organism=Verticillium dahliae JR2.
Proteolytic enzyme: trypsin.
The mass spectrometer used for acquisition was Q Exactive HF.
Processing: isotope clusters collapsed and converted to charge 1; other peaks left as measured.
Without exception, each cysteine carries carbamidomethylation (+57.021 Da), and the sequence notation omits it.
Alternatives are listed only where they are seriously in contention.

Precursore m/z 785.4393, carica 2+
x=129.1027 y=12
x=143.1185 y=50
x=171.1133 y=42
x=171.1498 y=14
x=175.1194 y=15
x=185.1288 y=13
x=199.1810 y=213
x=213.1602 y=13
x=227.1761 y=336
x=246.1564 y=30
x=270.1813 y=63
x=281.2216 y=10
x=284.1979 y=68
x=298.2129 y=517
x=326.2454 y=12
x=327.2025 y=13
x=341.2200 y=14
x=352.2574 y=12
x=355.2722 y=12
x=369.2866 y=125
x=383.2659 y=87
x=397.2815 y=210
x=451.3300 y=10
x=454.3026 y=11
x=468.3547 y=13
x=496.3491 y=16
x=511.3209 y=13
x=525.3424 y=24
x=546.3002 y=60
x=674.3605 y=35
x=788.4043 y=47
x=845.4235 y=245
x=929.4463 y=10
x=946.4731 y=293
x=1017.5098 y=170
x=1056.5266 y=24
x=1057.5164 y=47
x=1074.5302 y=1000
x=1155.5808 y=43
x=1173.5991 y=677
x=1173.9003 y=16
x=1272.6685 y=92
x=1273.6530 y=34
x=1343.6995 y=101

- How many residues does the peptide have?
  Residues: 17.

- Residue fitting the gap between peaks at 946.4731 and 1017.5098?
  A difference of 71.0367 is observed; it matches alanine (A), residue mass 71.0371.

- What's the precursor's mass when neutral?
  Computed: 1568.864 Da. Method: (m/z − 1.00728) × 2.

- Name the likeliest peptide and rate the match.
  1. LIAVVGATGNQGGSVAR 99%

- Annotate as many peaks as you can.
  143.12 AV-CO internal; 171.11 AV internal; 175.12 y1; 185.13 IA internal; 199.18 a2; 227.18 b2; 246.16 y2; 270.18 AVV internal; 284.20 IAV internal; 298.21 b3; 327.20 AVVG internal; 369.29 a4; 383.27 IAVV internal; 397.28 b4; 468.35 a5; 496.35 b5; 546.30 y6; 674.36 y7; 788.40 y8; 845.42 y9; 929.45 y10-NH3; 946.47 y10; 1017.51 y11; 1056.53 y12-H2O; 1074.53 y12; 1155.58 y13-H2O; 1173.60 y13; 1272.67 y14; 1343.70 y15

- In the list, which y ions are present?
  y1, y2, y6, y7, y8, y9, y10, y11, y12, y13, y14 and y15.

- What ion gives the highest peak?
  You are looking at y12 at m/z 1074.5302, which corresponds to the last 12 residues (GATGNQGGSVAR), charge 1+.

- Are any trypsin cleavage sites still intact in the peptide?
  Count: 0.

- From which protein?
  NmrA-like domain-containing protein (BJF96_g3526, A0AA44WKW7), residues 10 to 26; it is shared, with other genes numbering 1.